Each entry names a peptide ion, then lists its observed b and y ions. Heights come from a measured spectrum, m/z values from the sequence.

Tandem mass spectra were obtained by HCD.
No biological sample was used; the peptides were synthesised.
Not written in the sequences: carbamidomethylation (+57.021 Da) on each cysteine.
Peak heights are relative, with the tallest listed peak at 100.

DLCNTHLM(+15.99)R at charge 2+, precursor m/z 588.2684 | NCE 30
175.119|25 y1; 229.118|29 b2;
286.652|4 y4^2; 322.154|26 y2;
337.176|3 y5^2; 389.149|22 b3;
394.198|10 y6^2; 435.238|28 y3;
474.213|100 y7^2; 572.297|49 y4;
604.240|11 b5; 673.345|37 y5;
741.298|15 b6; 787.388|59 y6;
854.383|12 b7; 947.419|49 y7;
1001.418|6 b8

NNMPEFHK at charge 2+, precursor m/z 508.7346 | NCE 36
147.113|10 y1; 229.093|100 b2;
284.172|44 y2; 329.171|9 y5^2;
360.134|12 b3; 431.240|32 y3;
560.283|11 y4; 657.336|94 y5;
788.376|17 y6; 902.419|2 y7

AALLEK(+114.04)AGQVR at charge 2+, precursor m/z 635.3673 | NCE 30
143.081|11 b2; 175.119|16 y1;
256.166|67 b3; 274.187|12 y2;
369.250|13 b4; 386.725|9 y6^2;
402.246|9 y3; 451.246|15 y7^2;
459.267|55 y4; 498.292|9 b5;
498.777|4 b9^2; 507.788|43 y8^2;
530.305|67 y5; 564.330|35 y9^2;
599.849|4 y10^2; 740.430|10 b6;
772.442|61 y6; 811.467|10 b7;
901.485|100 y7; 996.547|5 b9;
1014.569|56 y8; 1127.653|10 y9

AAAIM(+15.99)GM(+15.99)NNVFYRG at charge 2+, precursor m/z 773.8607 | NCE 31
143.081|33 b2; 214.119|100 b3;
232.140|28 y2; 327.203|31 b4;
395.204|43 y3; 474.238|9 b5;
531.260|4 b6; 542.272|87 y4;
610.763|26 y10^2; 641.341|21 y5;
667.305|16 y11^2; 678.295|3 b7;
702.824|5 y12^2; 738.342|4 y13^2;
755.383|20 y6; 869.426|33 y7;
1005.449|6 b10; 1016.462|12 y8;
1073.483|95 y9; 1220.519|60 y10;
1333.603|4 y11

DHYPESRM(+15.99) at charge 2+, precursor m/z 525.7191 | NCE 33
253.093|55 b2; 409.186|11 y3;
416.156|15 b3; 468.206|8 y7^2;
538.229|2 y4; 635.282|100 y5;
798.345|41 y6

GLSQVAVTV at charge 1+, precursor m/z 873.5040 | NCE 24
171.113|1 b2; 219.134|2 y2;
386.203|9 b4; 485.272|32 b5;
488.308|4 y5; 556.309|44 b6;
616.366|2 y6; 655.377|100 b7;
703.398|2 y7; 756.425|33 b8

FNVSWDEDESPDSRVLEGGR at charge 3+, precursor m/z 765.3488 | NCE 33
175.119|11 y1; 262.119|84 b2;
289.162|15 y3; 361.187|9 b3;
418.204|8 y4; 437.249|44 y8^2;
448.219|4 b4; 531.289|2 y5;
543.289|4 y10^2; 586.805|25 y11^2;
630.357|3 y6; 651.326|51 y12^2;
708.839|17 y13^2; 773.361|38 y14^2;
830.874|52 y15^2; 873.490|13 y8;
923.914|50 y16^2; 967.430|100 y17^2;
1016.964|33 y18^2; 1073.985|3 y19^2

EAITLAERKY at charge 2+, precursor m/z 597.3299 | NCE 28
182.081|28 y1; 201.087|51 b2;
314.171|14 b3; 415.219|13 b4;
440.748|19 y7^2; 466.277|16 y3;
497.290|37 y8^2; 532.809|16 y9^2;
595.320|22 y4; 666.357|79 y5;
779.441|51 y6; 880.489|100 y7;
993.573|21 y8

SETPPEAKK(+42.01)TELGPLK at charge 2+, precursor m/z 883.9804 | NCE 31
147.113|3 y1; 217.082|11 b2;
318.130|4 b3; 357.250|4 y3;
414.271|7 y4; 527.355|5 y5;
676.893|16 y12^2; 725.419|100 y13^2;
757.445|3 y7; 775.943|14 y14^2;
927.551|5 y8; 1055.646|4 y9;
1126.683|6 y10; 1255.726|2 y11;
1352.778|16 y12; 1449.831|9 y13

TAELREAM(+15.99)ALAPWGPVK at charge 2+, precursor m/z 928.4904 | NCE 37
147.113|40 y1; 173.092|9 b2;
246.181|13 y2; 302.135|9 b3;
343.234|58 y3; 400.255|100 y4;
459.721|5 b8^2; 495.240|13 b9^2;
571.320|9 b5; 586.335|17 y5;
683.388|68 y6; 700.362|6 b6;
754.425|15 y7; 771.400|5 b7;
867.509|3 y8; 938.546|6 y9;
989.472|17 b9; 1102.556|14 b10;
1173.593|36 b11; 1456.725|4 b13;
1513.747|11 b14

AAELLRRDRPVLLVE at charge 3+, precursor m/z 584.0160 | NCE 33
143.081|4 b2; 148.060|49 y1;
247.129|26 y2; 272.124|1 b3;
405.751|3 b7^2; 463.264|22 b8^2;
548.827|2 y9^2; 639.375|6 b11^2;
654.393|1 b6; 683.420|2 y11^2;
695.917|39 b12^2; 739.962|4 y12^2;
752.460|100 b13^2; 801.994|27 b14^2;
804.483|6 y13^2; 825.519|6 y7;
840.002|4 y14^2; 925.521|3 b8;
940.546|1 y8